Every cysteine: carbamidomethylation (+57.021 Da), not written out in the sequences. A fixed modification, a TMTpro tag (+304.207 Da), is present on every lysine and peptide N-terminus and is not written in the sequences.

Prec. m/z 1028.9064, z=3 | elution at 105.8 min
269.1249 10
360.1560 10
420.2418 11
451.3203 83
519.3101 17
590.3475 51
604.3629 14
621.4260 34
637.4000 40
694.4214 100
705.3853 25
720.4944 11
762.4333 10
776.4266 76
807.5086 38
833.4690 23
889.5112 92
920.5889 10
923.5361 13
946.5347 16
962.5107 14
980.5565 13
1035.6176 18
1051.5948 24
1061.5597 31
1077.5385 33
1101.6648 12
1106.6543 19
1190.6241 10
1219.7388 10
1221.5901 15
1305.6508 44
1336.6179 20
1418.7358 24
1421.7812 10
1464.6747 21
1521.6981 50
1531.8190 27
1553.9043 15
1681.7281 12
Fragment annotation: 451.32 [y1], 621.43 [y3], 720.49 [y4], 1101.66 [y7], 1553.90 [y12], 604.36 [b3], 762.43 [b5], 833.47 [b6], 962.51 [b7], 1077.54 [b8], 1190.62 [b9], 1305.65 [b10], 1418.74 [b11], 1531.82 [b12], 269.12 [internal-PNG]
Proposed sequence: GIETGAEDIDILPNGLAFFSVGLK [0.99]
Mods: only the fixed ones
Formula: C129[13C]14H228N28[15N]4O42
Theoretical neutral mass: 3083.7040 Da
Mass error: -2.1 ppm
Protein match: Serum paraoxonase/arylesterase 2 (Pon2, Q6AXM8)
Species: Rattus norvegicus
Neutral mass: 3083.697 Da

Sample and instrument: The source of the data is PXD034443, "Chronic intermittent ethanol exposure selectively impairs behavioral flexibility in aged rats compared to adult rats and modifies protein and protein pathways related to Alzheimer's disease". Organism of origin: Rattus norvegicus. Experimental condition: material: hippocampus; time: aged (70 weeks old at start); tmt mix: ethanol gavage and water gavage rats; fraction: 9. The digest was prepared with trypsin. Spectra from Q Exactive HF.